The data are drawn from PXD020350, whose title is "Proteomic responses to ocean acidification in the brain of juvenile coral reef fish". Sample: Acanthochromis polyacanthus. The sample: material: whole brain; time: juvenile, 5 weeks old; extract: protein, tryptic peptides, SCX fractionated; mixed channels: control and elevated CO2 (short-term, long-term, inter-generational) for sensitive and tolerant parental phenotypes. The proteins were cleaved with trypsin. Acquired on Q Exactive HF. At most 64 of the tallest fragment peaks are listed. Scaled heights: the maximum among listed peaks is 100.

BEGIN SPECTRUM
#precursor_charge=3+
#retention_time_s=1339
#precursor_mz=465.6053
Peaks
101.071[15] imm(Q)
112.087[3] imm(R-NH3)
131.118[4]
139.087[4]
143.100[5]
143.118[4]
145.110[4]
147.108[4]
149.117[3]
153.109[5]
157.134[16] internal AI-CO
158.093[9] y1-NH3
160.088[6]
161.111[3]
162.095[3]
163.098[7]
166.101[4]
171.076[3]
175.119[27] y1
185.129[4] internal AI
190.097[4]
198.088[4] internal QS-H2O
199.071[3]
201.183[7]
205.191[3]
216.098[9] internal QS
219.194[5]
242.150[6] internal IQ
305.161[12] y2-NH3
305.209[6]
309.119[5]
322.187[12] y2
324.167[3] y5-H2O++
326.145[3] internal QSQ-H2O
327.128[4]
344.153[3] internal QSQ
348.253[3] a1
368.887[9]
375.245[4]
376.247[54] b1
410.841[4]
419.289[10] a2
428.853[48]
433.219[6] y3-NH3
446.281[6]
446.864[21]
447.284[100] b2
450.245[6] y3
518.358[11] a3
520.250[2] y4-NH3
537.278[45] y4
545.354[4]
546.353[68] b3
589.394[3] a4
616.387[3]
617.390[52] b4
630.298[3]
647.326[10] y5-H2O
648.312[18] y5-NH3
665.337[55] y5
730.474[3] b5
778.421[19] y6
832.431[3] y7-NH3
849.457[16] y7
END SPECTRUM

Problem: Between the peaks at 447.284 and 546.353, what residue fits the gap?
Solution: Subtraction gives 99.069, which matches the residue mass of valine (V) (99.068).

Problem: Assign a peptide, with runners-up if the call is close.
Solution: [iTRAQ8plex]-AAVAIQSQFR, 0.99

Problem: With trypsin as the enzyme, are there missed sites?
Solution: None were missed.